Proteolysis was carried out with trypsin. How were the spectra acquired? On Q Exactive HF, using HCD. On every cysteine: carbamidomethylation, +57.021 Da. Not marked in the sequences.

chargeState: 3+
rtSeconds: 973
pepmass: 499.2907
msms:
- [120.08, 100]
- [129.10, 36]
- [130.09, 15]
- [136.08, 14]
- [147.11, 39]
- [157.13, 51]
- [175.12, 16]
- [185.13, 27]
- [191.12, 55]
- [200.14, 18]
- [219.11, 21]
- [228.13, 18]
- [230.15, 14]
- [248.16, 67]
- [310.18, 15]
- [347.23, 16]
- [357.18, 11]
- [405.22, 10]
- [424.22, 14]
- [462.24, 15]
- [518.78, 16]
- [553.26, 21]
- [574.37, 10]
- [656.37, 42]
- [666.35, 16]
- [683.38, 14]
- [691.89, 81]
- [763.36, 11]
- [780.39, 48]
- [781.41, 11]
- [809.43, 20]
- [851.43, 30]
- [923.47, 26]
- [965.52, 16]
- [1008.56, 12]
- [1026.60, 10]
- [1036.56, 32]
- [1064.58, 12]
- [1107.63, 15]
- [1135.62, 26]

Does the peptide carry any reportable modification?
Nope.

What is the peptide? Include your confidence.
LAERPQNLNLVTK (confident)

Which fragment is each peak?
y1 +K at 147.11; y2 +T at 248.16; y3 +V at 347.23; y9 at 1026.60; y11^2 +ER at 656.37; y12^2 +A at 691.89; b2 +LA at 185.13; b7 at 809.43; b7^2 at 405.22; b9 +LN at 1036.56; b9^2 at 518.78; y1-H2O at 129.10; y1-NH3 at 130.09; y2-H2O at 230.15; y12-NH3^2 at 683.38; a2 at 157.13; a9 at 1008.56; internal NL-CO at 200.14; internal NL at 228.13

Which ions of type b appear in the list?
b2, b7 and b9.